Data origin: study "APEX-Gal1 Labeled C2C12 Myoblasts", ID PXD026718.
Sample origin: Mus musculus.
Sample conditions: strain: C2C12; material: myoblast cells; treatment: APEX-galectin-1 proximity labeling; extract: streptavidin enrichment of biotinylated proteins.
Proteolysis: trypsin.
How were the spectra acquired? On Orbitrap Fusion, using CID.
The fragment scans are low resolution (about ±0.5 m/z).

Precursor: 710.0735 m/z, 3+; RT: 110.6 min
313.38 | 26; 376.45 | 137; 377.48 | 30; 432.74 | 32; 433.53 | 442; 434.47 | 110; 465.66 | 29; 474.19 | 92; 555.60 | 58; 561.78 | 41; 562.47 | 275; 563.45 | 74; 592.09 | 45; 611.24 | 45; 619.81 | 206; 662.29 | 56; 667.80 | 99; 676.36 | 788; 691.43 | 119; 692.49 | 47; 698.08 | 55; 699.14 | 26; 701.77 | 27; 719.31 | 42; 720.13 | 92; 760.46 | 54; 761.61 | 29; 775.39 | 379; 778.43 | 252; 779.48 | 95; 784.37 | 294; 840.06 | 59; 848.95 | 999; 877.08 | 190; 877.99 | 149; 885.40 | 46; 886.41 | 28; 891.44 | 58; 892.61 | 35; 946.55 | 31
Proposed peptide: K[+229.1629]YIVNVYQISEEGK[+229.1629]
Conf.: uncertain
Other possibilities: [+229.1629]-KYIVNVYQISEEGK[+229.1629] - uncertain
The site of the modification is ambiguous.
Protein match: Fibronectin (Fn1, P11276); Residues: 784-797; Species: Mus musculus; Observed mass: 2127.199 Da
Identified fragments under the best match: y1 376.45 | y1 iso1 377.48 | y2 433.53 | y2 iso1 434.47 | b6++ 474.19 | b7++ 555.60 | y3 562.47 | y3 iso1 563.45 | y8++ 592.09 | b8++ 619.81 | b9++ 676.36 | y4 691.43 | y4 iso1 692.49 | y5-H2O 760.46 | y5-H2O iso1 761.61 | b11-H2O++ or b11-NH3++ 775.39 | y5 778.43 | y5 iso1 779.48 | b11++ 784.37 | b12++ 848.95 | b13++ or y13-H2O++ 877.08 | y6 891.44 | y6 iso1 892.61 | b6 946.55